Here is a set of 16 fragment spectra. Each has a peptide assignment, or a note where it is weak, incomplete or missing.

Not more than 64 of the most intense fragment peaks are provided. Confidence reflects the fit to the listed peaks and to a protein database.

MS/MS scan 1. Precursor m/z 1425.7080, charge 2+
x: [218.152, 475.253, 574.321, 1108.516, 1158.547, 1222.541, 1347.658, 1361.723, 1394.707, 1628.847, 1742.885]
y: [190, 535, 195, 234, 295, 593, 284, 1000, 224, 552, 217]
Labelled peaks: 218.152 y2 +AK | 475.253 y5 +AAD | 574.321 y6 +V | 1347.658 y13 | 1628.847 y16 +PLA | 1742.885 y17 +N | 1108.516 b9 | 1222.541 b10 +N | 1158.547 b10-CH4SO
Suggested sequence: KTDC[Carbamidomethyl]TM[Oxidation]LEINPLAETSTNQLVAADAK - 60%

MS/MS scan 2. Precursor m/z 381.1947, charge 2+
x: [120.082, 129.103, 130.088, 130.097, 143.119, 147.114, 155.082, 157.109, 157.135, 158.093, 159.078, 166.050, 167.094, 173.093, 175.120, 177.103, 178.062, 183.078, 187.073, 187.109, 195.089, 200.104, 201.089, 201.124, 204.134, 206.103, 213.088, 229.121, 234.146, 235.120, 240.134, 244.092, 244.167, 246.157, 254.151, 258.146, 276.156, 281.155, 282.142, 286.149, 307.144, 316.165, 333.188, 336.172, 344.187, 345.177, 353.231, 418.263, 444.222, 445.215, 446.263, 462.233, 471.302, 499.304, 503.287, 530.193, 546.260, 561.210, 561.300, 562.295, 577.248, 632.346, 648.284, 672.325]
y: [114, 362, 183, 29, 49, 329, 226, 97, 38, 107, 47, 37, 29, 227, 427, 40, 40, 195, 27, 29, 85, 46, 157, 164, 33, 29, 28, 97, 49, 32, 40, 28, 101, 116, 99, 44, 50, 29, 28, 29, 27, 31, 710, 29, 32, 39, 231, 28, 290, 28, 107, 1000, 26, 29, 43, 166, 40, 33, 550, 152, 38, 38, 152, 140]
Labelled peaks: 175.120 y1 +R | 246.157 y2 +A | 333.188 y3 +S | 462.233 y4 +E | 561.300 y5 +V | 281.155 y5++ | 632.346 y6 +A | 201.089 b2 +EA | 157.109 y1-H2O | 158.093 y1-NH3 | 316.165 y3-NH3 | 444.222 y4-H2O | 445.215 y4-NH3 | 183.078 b2-H2O | 282.142 b3-H2O | 173.093 a2 | 159.078 internal SA | 201.124 internal VE-CO | 229.121 internal VE
Suggested sequence: EAVESAR - 99%
Error: +4.3 ppm

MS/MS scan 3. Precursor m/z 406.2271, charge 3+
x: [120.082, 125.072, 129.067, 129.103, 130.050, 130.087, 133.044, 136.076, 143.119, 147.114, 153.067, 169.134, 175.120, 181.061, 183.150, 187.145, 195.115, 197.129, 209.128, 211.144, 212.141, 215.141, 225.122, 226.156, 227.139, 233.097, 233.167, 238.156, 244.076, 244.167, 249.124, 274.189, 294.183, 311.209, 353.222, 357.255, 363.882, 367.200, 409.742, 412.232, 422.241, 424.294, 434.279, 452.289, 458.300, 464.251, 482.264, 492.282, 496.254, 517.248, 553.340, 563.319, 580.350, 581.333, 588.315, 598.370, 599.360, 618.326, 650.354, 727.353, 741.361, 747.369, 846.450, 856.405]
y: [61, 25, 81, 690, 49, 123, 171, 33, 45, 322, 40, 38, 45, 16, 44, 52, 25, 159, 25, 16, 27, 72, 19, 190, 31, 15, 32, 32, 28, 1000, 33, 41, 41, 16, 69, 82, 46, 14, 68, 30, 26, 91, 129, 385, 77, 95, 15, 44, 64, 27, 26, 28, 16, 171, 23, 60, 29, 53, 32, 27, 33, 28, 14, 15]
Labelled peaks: 147.114 y1 +K | 244.167 y2 +P | 357.255 y3 +I | 458.300 y4 +T | 618.326 y5 +C[Carbamidomethyl] | 747.369 y6 +E | 846.450 y7 +V | 129.103 y1-H2O | 130.087 y1-NH3 | 226.156 y2-H2O | 227.139 y2-NH3 | 225.122 b2-H2O | 353.222 b3-H2O | 452.289 b4-H2O | 581.333 b5-H2O | 741.361 b6-H2O | 215.141 a2 | 183.150 internal IP-CO | 211.144 internal IP | 517.248 internal KVEC[Carbamidomethyl] | 133.044 Imm-C(cam)
Suggested sequence: EIKVEC[Carbamidomethyl]TIPK - 99%
Error: +5.1 ppm

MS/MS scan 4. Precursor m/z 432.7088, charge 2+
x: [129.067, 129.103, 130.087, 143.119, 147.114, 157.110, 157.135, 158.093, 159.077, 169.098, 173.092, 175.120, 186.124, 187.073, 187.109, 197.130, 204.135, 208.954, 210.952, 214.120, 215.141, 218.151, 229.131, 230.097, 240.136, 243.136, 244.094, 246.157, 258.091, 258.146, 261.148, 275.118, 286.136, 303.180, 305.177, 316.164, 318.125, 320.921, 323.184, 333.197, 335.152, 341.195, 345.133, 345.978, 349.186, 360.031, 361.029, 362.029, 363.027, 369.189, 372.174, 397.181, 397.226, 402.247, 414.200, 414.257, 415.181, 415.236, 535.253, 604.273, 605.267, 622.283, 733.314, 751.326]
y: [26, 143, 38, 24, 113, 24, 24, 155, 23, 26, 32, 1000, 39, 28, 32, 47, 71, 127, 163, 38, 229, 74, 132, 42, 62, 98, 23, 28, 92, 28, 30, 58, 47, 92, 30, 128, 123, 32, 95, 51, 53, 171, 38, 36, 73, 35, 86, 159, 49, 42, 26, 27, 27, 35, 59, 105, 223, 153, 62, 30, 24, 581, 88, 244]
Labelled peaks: 175.120 y1 +R | 349.186 y3 +SS | 535.253 y5 +GE | 622.283 y6 +S | 751.326 y7 +E | 243.136 b2 +IE | 157.110 y1-H2O | 158.093 y1-NH3 | 604.273 y6-H2O | 733.314 y7-H2O | 215.141 a2 | 159.077 internal GE-CO | 187.073 internal GE
Suggested sequence: IESGESSR - 99%
Error: +5.3 ppm

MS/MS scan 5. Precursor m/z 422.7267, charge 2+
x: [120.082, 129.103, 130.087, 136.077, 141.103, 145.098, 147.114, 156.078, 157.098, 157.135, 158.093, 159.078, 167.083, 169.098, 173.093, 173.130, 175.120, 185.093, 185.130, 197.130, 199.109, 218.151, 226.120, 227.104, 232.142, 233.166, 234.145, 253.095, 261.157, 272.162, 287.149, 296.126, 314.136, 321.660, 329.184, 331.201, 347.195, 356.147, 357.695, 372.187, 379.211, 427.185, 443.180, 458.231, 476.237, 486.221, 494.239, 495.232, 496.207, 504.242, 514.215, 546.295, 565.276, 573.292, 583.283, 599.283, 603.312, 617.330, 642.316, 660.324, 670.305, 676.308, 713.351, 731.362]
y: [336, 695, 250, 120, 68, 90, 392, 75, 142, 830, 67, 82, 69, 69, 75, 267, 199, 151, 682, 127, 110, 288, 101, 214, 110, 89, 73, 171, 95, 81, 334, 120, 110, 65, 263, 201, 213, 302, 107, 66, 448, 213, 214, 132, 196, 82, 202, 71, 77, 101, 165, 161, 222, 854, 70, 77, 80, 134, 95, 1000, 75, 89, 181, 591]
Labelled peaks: 147.114 y1 +K | 218.151 y2 +A | 347.195 y3 +E | 476.237 y4 +E | 573.292 y5 +P | 287.149 y5++ | 660.324 y6 +S | 731.362 y7 +A | 185.130 b2 +LA | 272.162 b3 +S | 129.103 y1-H2O | 130.087 y1-NH3 | 329.184 y3-H2O | 458.231 y4-H2O | 642.316 y6-H2O | 321.660 y6-H2O++ | 713.351 y7-H2O | 157.135 a2 | 157.098 internal SP-CO | 159.078 internal AS | 167.083 internal SP-H2O | 185.093 internal SP | 199.109 internal PE-CO | 227.104 internal PE | 296.126 internal SPE-H2O | 314.136 internal SPE | 356.147 internal PEE | 427.185 internal PEEA | 443.180 internal SPEE
Suggested sequence: LASPEEAK - 99%
Error: +6.0 ppm

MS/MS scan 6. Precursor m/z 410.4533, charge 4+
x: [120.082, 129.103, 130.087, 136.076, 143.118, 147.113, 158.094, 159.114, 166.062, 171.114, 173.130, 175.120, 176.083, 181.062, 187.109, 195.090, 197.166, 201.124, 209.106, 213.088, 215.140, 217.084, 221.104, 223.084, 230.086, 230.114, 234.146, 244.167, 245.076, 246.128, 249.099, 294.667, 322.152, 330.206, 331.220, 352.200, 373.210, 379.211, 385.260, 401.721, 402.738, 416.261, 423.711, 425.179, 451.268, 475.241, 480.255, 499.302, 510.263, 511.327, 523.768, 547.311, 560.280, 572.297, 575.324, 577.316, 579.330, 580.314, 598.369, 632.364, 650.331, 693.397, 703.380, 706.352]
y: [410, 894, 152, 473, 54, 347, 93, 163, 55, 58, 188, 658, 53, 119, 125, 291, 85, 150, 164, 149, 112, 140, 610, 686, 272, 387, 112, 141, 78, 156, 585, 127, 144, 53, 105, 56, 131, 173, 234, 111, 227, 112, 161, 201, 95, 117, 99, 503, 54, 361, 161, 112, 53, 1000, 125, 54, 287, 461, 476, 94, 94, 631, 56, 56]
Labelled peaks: 175.120 y1 +R | 331.220 y2 +R | 294.667 y5++ +AAD | 423.711 y7++ +EE | 480.255 y8++ +L | 523.768 y9++ +S | 209.106 b2 +AH | 425.179 b4 +SE | 158.094 y1-NH3
Suggested sequence: AHSEPASLEEAADRR - 90%
Error: +5.1 ppm
Protein match: Protein KINESIN LIGHT CHAIN-RELATED 1 (KLCR1, O81629)
Taxon: Arabidopsis thaliana

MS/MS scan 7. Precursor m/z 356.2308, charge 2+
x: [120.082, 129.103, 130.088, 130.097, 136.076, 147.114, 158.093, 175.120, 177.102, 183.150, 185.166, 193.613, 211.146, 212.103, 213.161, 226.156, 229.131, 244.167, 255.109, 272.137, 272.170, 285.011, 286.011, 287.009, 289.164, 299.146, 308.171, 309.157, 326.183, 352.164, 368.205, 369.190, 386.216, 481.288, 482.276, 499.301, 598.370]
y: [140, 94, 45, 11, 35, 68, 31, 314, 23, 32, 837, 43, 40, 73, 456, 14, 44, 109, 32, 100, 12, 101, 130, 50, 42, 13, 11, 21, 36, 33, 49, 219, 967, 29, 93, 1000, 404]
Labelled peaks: 175.120 y1 +R | 289.164 y3 +GG | 386.216 y4 +P | 193.613 y4++ | 499.301 y5 +I | 213.161 b2 +VL | 158.093 y1-NH3 | 272.137 y3-NH3 | 368.205 y4-H2O | 369.190 y4-NH3 | 482.276 y5-NH3 | 185.166 a2 | 183.150 internal IP-CO | 211.146 internal IP | 212.103 internal PGG
Suggested sequence: VLIPGGR - 95%
Error: +4.4 ppm

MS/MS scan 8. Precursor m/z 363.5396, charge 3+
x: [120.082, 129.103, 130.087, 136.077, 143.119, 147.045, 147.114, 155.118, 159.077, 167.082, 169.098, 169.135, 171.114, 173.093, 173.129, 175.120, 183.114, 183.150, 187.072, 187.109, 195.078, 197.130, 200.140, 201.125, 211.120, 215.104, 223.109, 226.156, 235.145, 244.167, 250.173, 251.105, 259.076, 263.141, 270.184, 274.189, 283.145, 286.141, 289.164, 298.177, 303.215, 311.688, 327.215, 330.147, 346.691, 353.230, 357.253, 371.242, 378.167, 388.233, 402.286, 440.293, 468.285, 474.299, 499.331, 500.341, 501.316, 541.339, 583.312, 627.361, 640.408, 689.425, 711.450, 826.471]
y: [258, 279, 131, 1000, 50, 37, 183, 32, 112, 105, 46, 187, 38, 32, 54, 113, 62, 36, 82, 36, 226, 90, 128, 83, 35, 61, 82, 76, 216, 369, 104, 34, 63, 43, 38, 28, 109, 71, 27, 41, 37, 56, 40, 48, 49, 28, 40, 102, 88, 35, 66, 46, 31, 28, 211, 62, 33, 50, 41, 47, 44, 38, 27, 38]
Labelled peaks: 147.114 y1 +K | 640.408 y6 | 711.450 y7 +A | 378.167 b3 +EFT | 129.103 y1-H2O | 130.087 y1-NH3 | 120.082 Imm-F
Suggested sequence: EFTAPVTPVK - 80%; alternatively EFTAPVTVPK - 5%
These differ by one swap of neighbours.

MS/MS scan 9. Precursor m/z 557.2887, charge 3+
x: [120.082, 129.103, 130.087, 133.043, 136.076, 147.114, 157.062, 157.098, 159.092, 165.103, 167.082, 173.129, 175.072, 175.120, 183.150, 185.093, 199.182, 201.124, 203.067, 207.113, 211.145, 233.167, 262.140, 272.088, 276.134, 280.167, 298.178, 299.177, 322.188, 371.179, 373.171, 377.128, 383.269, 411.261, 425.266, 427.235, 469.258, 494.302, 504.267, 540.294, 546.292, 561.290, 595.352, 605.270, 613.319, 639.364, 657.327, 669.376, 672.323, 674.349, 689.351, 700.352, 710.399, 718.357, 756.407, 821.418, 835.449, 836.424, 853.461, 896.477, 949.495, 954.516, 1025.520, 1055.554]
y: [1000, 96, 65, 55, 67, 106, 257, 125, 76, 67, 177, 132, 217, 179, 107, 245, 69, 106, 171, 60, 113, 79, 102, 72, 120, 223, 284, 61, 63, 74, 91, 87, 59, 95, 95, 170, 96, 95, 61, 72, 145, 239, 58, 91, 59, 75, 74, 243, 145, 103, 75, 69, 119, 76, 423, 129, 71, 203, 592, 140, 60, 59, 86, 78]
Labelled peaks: 147.114 y1 +K | 546.292 y5 | 674.349 y6 +Q | 821.418 y7 +F | 203.067 b2 +DS | 129.103 y1-H2O | 130.087 y1-NH3 | 657.327 y6-NH3 | 272.088 b3-H2O | 175.072 a2 | 120.082 Imm-F
Suggested sequence: DSSLFVSIFQAQAEK - 90%
Error: +5.0 ppm

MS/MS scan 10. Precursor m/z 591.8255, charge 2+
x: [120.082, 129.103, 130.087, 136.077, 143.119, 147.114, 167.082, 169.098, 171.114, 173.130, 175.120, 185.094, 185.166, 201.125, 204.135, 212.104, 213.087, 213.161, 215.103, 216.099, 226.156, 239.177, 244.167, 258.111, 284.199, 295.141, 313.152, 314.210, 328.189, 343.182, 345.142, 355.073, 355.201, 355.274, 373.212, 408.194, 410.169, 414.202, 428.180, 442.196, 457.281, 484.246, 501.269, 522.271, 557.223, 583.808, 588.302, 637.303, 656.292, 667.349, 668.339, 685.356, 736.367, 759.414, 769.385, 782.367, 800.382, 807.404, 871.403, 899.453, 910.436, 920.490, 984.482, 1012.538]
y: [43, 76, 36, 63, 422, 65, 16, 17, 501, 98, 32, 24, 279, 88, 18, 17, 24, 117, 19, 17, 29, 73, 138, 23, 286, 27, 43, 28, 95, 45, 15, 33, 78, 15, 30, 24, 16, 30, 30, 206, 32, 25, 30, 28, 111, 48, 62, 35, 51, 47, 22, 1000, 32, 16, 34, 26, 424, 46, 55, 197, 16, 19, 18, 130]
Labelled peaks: 147.114 y1 +K | 244.167 y2 +P | 373.212 y3 +E | 501.269 y4 +Q | 588.302 y5 +S | 685.356 y6 +P | 343.182 y6++ | 800.382 y7 +D | 899.453 y8 +V | 1012.538 y9 +L | 171.114 b2 +AV | 284.199 b3 +L | 129.103 y1-H2O | 130.087 y1-NH3 | 226.156 y2-H2O | 355.201 y3-H2O | 484.246 y4-NH3 | 667.349 y6-H2O | 782.367 y7-H2O | 143.119 a2 | 167.082 internal PS-H2O | 185.094 internal PS | 185.166 internal VL-CO | 213.087 internal DP | 213.161 internal VL | 215.103 internal VD | 216.099 internal SQ | 258.111 internal QE | 295.141 internal PSQ-H2O | 313.152 internal PSQ | 328.189 internal LVD | 345.142 internal SQE | 428.180 internal DPSQ | 442.196 internal PSQE
Suggested sequence: AVLVDPSQEPK - 99%
Error: +6.1 ppm

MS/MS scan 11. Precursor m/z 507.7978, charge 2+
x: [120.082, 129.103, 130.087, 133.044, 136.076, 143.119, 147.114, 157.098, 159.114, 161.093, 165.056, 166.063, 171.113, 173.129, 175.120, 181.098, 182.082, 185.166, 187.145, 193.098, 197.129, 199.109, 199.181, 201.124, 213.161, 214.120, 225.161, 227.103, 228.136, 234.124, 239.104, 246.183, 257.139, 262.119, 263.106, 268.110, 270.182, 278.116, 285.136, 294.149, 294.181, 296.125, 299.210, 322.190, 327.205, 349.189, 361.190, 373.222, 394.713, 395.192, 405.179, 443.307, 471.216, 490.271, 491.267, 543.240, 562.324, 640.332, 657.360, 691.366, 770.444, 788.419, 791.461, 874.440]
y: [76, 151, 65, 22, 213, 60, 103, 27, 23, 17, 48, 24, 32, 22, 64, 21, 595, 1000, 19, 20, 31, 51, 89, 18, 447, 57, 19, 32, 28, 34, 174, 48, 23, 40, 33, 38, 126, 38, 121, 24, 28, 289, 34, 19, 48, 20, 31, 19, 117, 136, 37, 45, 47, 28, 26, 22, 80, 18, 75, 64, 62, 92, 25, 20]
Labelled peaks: 147.114 y1 +K | 246.183 y2 +V | 562.324 y5 +STQ | 691.366 y6 +E | 788.419 y7 +P | 394.713 y7++ | 129.103 y1-H2O | 130.087 y1-NH3 | 199.181 a2
Suggested sequence: LIPESTQVK - 90%
Error: +5.3 ppm

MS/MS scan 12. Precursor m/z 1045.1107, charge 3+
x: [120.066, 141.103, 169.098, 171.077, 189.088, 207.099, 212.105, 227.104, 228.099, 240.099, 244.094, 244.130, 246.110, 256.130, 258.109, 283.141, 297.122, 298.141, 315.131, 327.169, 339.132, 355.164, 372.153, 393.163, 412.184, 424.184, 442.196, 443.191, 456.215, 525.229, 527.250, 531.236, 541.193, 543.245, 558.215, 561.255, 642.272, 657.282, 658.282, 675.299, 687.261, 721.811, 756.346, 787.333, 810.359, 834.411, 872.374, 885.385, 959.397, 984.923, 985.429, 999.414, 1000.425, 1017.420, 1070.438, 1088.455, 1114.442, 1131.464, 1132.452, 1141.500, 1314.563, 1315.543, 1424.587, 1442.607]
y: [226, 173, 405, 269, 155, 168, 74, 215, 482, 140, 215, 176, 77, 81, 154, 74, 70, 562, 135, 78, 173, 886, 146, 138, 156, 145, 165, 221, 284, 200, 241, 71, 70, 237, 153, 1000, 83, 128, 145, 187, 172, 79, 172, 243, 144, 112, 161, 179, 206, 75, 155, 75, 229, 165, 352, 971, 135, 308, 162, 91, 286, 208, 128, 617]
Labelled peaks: 120.066 y1 +T | 207.099 y2 +S | 393.163 y4 +EG | 561.255 y6 +PA | 675.299 y7 +N | 244.094 b3 +GGE | 372.153 b4 +Q | 443.191 b5 +A | 558.215 b6 +D | 687.261 b7 +E | 872.374 b9 +GK | 1088.455 b11 +SE | 1314.563 b13 +PE | 1442.607 b14 +Q | 721.811 b14++ | 984.923 b20++ | 189.088 y2-H2O | 246.110 y3-H2O | 543.245 y6-H2O | 657.282 y7-H2O | 541.193 b6-NH3 | 1070.438 b11-H2O | 1424.587 b14-H2O | 141.103 internal PA-CO | 169.098 internal PA | 212.105 internal NP | 227.104 internal EP | 240.099 internal EQ-H2O | 256.130 internal PAS | 258.109 internal EQ | 283.141 internal NPA | 297.122 internal GEQ-H2O | 298.141 internal PAE | 315.131 internal GEQ | 327.169 internal PASA | 355.164 internal PEQ | 412.184 internal ENPA | 442.196 internal TENP | 527.250 internal PASAEA | 985.429 b20++ M+1
Suggested sequence: GGEQADEGKSEPEQPASAEAMETENPAEGST - 99%
Error: +4.9 ppm

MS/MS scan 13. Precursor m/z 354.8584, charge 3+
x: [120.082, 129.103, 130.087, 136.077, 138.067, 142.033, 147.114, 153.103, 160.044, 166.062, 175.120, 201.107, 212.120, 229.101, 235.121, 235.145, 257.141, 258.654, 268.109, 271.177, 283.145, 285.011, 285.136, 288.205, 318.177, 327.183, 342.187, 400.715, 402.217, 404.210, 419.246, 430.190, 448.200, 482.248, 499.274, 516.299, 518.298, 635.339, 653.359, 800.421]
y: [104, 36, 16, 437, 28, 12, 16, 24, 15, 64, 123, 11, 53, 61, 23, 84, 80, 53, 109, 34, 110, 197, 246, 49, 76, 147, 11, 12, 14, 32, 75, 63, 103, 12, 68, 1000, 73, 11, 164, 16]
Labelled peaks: 175.120 y1 +R | 288.205 y2 +I | 419.246 y3 +M | 516.299 y4 +P | 258.654 y4++ | 653.359 y5 +H | 327.183 y5++ | 800.421 y6 +F | 400.715 y6++ | 482.248 y7++ +Y | 271.177 y2-NH3 | 402.217 y3-NH3 | 499.274 y4-NH3 | 235.145 a2 | 201.107 internal PM-CO | 229.101 internal PM | 235.121 internal HP | 257.141 internal FH-CO | 285.136 internal FH | 342.187 internal PMI | 448.200 internal YFH | 120.082 Imm-F | 136.077 Imm-Y
Suggested sequence: VYFHPMIR - 99%
Error: +5.0 ppm

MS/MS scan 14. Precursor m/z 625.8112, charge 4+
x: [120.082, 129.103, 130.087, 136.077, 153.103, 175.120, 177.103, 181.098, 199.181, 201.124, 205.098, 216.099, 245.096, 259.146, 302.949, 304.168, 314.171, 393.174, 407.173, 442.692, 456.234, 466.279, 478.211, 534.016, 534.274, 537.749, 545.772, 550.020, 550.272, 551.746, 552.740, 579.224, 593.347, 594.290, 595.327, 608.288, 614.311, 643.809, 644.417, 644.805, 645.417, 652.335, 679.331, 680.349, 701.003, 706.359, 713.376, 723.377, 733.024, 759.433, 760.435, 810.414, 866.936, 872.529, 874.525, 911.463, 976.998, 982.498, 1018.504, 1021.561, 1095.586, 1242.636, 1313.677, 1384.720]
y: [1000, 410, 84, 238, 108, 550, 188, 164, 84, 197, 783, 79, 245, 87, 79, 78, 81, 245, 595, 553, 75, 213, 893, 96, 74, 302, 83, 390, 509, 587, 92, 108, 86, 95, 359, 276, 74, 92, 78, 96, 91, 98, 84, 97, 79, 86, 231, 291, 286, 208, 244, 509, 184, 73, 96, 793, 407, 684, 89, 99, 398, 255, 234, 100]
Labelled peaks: 175.120 y1 +R | 466.279 y3 +YK | 595.327 y4 +E | 723.377 y5 +Q | 810.414 y6 +S | 911.463 y7 +T | 456.234 y7++ | 982.498 y8 +A | 1095.586 y9 +L | 1242.636 y10 +F | 1313.677 y11 +A | 1384.720 y12 +A | 866.936 y16++ | 976.998 y18++ +GY | 733.024 y20+++ +PM[Oxidation] | 550.020 y20++++ | 205.098 b2 +FG | 304.168 b3 +V | 706.359 y5-NH3 | 177.103 a2 | 216.099 internal SQ | 245.096 internal PM[Oxidation] | 579.224 internal PM[Oxidation]GYGG | 120.082 Imm-F | 136.077 Imm-Y | 550.272 y20++++ M+1
Suggested sequence: FGVPM[Oxidation]GYGGPHAAFLATSQEYKR - 99%
Error: +6.1 ppm

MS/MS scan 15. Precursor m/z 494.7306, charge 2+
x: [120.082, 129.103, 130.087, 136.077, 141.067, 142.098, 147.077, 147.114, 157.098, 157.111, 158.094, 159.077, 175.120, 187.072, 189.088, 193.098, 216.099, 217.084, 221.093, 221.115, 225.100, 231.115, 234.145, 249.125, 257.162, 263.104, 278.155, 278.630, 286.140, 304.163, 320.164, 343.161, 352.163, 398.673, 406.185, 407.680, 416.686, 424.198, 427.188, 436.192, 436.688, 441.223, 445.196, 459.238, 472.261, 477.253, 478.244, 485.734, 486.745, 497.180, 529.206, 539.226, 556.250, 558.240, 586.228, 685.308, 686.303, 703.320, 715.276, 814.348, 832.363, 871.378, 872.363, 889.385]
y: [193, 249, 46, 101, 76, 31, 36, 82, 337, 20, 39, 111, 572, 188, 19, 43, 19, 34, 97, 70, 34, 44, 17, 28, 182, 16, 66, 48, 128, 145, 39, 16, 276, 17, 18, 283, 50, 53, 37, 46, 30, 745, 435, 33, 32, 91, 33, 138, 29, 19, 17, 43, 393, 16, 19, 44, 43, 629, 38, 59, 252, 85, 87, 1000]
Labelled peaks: 175.120 y1 +R | 304.163 y2 +E | 441.223 y3 +H | 556.250 y4 +D | 278.630 y4++ | 703.320 y5 +F | 352.163 y5++ | 832.363 y6 +E | 416.686 y6++ | 889.385 y7 +G | 445.196 y7++ | 157.098 b2 +VG | 286.140 b3 +E | 814.348 b7 | 157.111 y1-H2O | 158.094 y1-NH3 | 424.198 y3-NH3 | 539.226 y4-NH3 | 685.308 y5-H2O | 343.161 y5-H2O++ | 871.378 y7-H2O | 872.363 y7-NH3 | 436.192 y7-H2O++ | 398.673 b7-H2O++ | 129.103 a2 | 159.077 internal GE-CO | 187.072 internal GE | 263.104 internal FD | 529.206 internal EFDH | 120.082 Imm-F
Suggested sequence: VGEFDHER - 99%
Error: +5.7 ppm

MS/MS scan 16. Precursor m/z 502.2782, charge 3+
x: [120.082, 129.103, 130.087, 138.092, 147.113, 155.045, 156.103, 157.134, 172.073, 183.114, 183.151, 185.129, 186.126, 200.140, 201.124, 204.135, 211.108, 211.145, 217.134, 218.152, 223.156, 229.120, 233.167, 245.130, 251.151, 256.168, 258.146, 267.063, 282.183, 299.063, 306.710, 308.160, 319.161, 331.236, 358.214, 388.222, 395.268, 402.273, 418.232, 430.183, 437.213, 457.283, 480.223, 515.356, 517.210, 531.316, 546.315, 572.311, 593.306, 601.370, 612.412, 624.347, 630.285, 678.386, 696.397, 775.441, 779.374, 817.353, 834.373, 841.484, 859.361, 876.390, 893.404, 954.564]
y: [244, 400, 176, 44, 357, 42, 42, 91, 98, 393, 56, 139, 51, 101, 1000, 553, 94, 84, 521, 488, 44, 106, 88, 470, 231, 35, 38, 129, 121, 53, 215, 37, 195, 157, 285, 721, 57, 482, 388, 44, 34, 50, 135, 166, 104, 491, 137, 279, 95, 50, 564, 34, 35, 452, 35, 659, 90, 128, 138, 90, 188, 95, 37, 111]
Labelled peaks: 147.113 y1 +K | 218.152 y2 +A | 331.236 y3 +I | 402.273 y4 +A | 515.356 y5 +L | 612.412 y6 +P | 306.710 y6++ | 841.484 y8 +ND | 954.564 y9 +L | 546.315 y10++ +H | 172.073 b2 +NG | 893.404 b8 | 129.103 y1-H2O | 130.087 y1-NH3 | 200.140 y2-H2O | 201.124 y2-NH3 | 155.045 b2-NH3 | 876.390 b8-NH3 | 256.168 internal AIA | 282.183 internal PLA | 395.268 internal PLAI | 480.223 internal HLND
Suggested sequence: NGEIHLNDPLAIAK - 99%
Error: +5.5 ppm

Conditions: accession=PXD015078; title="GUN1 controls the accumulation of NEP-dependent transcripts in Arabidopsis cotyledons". Sample source (organism): Arabidopsis thaliana. Soluble protein extracts from 6-day-old seedlings grown on plates with or without the plastid translation inhibitor lincomycin were analysed by DDA proteomics to find chloroplast transit peptide fragments. Wild type and gun1 mutants were compared; the runs here are wild type (Col-0) only. The protease here was trypsin. What were the spectra measured on? Q Exactive.